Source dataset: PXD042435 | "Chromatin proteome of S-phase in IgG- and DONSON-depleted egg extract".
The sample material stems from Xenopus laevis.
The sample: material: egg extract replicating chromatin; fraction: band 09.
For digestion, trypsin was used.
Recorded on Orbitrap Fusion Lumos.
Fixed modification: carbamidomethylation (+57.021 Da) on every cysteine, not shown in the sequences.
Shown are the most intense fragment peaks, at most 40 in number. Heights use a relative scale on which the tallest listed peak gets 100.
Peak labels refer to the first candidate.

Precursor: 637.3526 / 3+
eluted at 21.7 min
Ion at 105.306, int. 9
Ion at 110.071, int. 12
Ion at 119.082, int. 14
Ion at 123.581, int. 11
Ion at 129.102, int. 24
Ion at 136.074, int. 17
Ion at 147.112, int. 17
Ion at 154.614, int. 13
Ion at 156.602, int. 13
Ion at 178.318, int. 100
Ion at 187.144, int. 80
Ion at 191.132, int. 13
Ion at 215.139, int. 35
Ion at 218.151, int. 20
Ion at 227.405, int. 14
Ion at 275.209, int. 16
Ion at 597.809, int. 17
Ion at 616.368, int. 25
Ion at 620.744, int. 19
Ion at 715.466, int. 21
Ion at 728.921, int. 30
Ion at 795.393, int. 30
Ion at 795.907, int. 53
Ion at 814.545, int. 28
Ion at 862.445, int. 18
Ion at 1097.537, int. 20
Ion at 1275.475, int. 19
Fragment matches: y1 +K (147.112); y2 +K (275.209); y6 (715.466); y7 +V (814.545); y13²⁺ (728.921); b8 (862.445); y1-H2O (129.102); imm(H) (110.071)
Leading candidate: TQSHPPTLSM[Oxidation]VVEVLKK
Probability: 0.90
Modifications: oxidation on M10; Explained intensity: 24%; Bond coverage: 6 of 16; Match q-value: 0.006